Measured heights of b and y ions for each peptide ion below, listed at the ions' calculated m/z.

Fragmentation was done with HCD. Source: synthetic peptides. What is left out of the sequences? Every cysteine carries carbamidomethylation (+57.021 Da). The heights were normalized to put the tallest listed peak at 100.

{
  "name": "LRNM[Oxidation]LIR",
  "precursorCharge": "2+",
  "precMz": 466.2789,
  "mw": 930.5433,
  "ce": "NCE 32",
  "mz": [175.119,266.139,270.192,288.203,322.681,379.223,384.235,401.287,409.737,531.271,548.323,644.355,662.365,757.439],
  "intensity": [100,6,10,8,4,2,6,10,2,8,4,23,20,26],
  "assignment": ["y1","b4^2","b2","y2","b5^2","b6^2","b3","y3","y6^2","b4","y4","b5","y5","b6"]
}

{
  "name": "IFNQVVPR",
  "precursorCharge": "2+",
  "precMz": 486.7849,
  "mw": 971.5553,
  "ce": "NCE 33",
  "mz": [175.119,261.160,272.172,371.240,470.309,503.261,598.367,712.410,859.478],
  "intensity": [65,14,31,26,31,5,25,100,43],
  "assignment": ["y1","b2","y2","y3","y4","b4","y5","y6","y7"]
}

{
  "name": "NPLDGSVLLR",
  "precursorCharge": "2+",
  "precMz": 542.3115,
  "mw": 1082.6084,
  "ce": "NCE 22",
  "mz": [175.119,212.103,288.203,325.187,401.287,436.764,440.214,485.290,497.235,500.355,584.267,587.388,644.409,683.336,759.436,796.420,872.520,909.504,969.573],
  "intensity": [9,26,10,43,19,16,28,100,4,17,2,11,55,2,99,2,32,2,1],
  "assignment": ["y1","b2","y2","b3","y3","y8^2","b4","y9^2","b5","y4","b6","y5","y6","b7","y7","b8","y8","b9","y9"]
}

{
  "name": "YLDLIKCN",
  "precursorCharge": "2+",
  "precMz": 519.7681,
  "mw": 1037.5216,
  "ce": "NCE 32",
  "mz": [133.061,277.155,293.091,392.182,421.186,505.266,534.270,647.354,762.381,875.466,906.475],
  "intensity": [6,29,45,47,100,6,39,16,85,17,6],
  "assignment": ["y1","b2","y2","b3","y3","b4","y4","y5","y6","y7","b7"]
}

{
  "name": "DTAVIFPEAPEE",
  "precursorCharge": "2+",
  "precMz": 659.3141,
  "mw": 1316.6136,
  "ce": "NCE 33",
  "mz": [148.060,217.082,277.103,288.119,374.156,387.187,445.193,500.271,647.340,671.288,818.357],
  "intensity": [22,7,5,35,100,57,32,15,4,35,15],
  "assignment": ["y1","b2","y2","b3","y3","b4","y4","b5","b6","y6","y7"]
}

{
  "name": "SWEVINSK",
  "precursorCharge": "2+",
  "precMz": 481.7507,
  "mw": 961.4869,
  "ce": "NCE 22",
  "mz": [147.113,234.145,274.119,348.188,403.161,438.235,461.272,502.230,560.340,689.383],
  "intensity": [1,2,58,6,13,7,14,4,26,100],
  "assignment": ["y1","y2","b2","y3","b3","y7^2","y4","b4","y5","y6"]
}

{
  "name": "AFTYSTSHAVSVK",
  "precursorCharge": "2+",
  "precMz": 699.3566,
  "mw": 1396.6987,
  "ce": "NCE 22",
  "mz": [147.113,219.113,246.181,320.160,333.213,432.282,458.248,483.224,503.319,533.254,539.780,570.256,576.770,590.304,640.378,663.838,727.410,828.457,895.394,915.489,966.432,1065.500,1078.553,1152.532,1179.600,1251.600],
  "intensity": [13,20,5,25,25,5,3,3,8,2,25,4,2,100,11,19,18,21,4,44,7,20,23,6,21,8],
  "assignment": ["y1","b2","y2","b3","y3","y4","y9^2","b4","y5","b10^2","y10^2","b5","b11^2","y11^2","y6","y12^2","y7","y8","b8","y9","b9","b10","y10","b11","y11","b12"]
}

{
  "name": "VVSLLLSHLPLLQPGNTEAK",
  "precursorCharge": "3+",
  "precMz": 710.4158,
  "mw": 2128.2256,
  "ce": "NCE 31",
  "mz": [147.113,199.144,218.150,286.176,347.193,358.682,399.260,425.263,448.240,481.805,512.344,530.332,562.283,584.322,619.305,625.428,709.394,716.357,752.910,809.452,844.416,849.519,865.994,922.536,957.500,962.603,966.052,1059.656,1070.584,1167.637,1172.740,1280.721,1285.824,1413.883,1504.812],
  "intensity": [3,21,6,6,2,15,2,3,4,2,2,3,3,3,8,2,1,100,2,2,5,8,4,2,7,25,13,1,2,26,15,3,5,2,1],
  "assignment": ["y1","b2","y2","b3","y3","y7^2","b4","b8^2","y4","b9^2","b5","b10^2","y5","y11^2","y6","b6","y13^2","y7","y14^2","y15^2","y8","b8","y16^2","y17^2","y9","b9","y18^2","b10","y10","y11","b11","y12","b12","b13","y14"]
}

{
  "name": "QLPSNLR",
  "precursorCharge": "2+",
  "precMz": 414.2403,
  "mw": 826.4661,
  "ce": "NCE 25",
  "mz": [175.119,242.150,288.203,293.669,402.246,489.278,586.331,699.415],
  "intensity": [2,8,1,53,3,9,100,2],
  "assignment": ["y1","b2","y2","y5^2","y3","y4","y5","y6"]
}

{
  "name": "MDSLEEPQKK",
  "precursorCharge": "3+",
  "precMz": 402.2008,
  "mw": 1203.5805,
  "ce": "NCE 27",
  "mz": [147.113,247.075,250.663,275.208,334.107,379.706,403.266,436.248,447.191,479.764,500.319,537.277,576.233,629.362,758.404,871.488],
  "intensity": [14,17,21,13,6,5,4,28,1,50,73,100,2,25,61,12],
  "assignment": ["y1","b2","y4^2","y2","b3","y6^2","y3","y7^2","b4","y8^2","y4","y9^2","b5","y5","y6","y7"]
}

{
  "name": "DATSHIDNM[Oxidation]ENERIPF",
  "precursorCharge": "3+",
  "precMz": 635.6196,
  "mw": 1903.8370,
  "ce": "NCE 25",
  "mz": [166.086,187.071,263.139,288.119,376.223,427.686,501.203,512.210,526.247,532.324,565.725,625.294,661.367,740.321,765.318,775.410,809.370,821.860,854.364,859.894,904.452,1001.399,1130.442],
  "intensity": [7,9,96,1,3,3,10,3,1,7,3,4,12,4,39,20,3,100,10,12,10,4,1],
  "assignment": ["y1","b2","y2","b3","y3","b8^2","b9^2","b5","y8^2","y4","b10^2","b6","y5","b7","b13^2","y6","y13^2","b14^2","b8","y14^2","y7","b9","b10"]
}